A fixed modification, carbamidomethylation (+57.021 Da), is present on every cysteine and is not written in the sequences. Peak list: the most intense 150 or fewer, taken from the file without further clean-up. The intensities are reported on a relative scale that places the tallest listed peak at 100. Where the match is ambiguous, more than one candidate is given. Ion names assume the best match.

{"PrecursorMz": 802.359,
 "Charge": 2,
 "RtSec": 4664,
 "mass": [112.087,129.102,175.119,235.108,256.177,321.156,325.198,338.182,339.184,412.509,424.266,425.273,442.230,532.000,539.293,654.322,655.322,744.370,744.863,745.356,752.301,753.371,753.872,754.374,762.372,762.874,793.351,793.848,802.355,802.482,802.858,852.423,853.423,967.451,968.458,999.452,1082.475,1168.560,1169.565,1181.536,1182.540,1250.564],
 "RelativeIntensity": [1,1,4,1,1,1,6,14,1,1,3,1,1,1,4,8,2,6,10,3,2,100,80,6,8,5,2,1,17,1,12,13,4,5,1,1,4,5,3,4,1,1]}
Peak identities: 753.37 [precursor-H3PO4(2+)] | 753.87 [precursor-H3PO4(2+) iso1] | 802.36 [precursor(2+)] | 338.18 [y2] | 852.42 [y8] | 802.86 [precursor(2+) iso1] | 654.32 [b6-H3PO4] | 325.20 [b3-H3PO4] | 754.37 [precursor-H3PO4(2+) iso2] | 1168.56 [b12-H3PO4] | 967.45 [y9] | 539.29 [b5-H3PO4] | 175.12 [y1] | 853.42 [y8 iso1] | 1181.54 [y11] | 1082.48 [y10] | 1169.57 [b12-H3PO4 iso1] | 424.27 [b4-H3PO4] | 793.35 [precursor-H2O(2+)] | 752.30 [b6] | 655.32 [b6-H3PO4 iso1] | 1182.54 [y11 iso1] | 968.46 [y9 iso1] | 1250.56 [y12-H3PO4] | 321.16 [y2-NH3] | 256.18 [b2] | 793.85 [precursor-H2O(2+) iso1] | 339.18 [y2 iso1] | 425.27 [b4-H3PO4 iso1] | 112.09 [imm R-NH3]
Possible peptides:
- RVS[Phospho]VDDGAGSIEYR	firm
Elemental formula: C63H103N20O27P
Explained intensity: 89%
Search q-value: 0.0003
Protein match: rRNA 2'-O-methyltransferase fibrillarin (fib-1, Q22053)
Taxon: Caenorhabditis elegans
Precursor neutral mass: 1602.703 Da

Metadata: This one is from Caenorhabditis elegans. Experimental condition: material: whole animals, neuronal proteins labelled by TurboID; genotype: pan-neuronal pkc-1(A160E) gain of function; pan-neuronal TurboID; time: young adult; extract: streptavidin-enriched proteins, phosphopeptides. Peptides were generated by digestion with trypsin. Instrument: Q Exactive HF, HCD.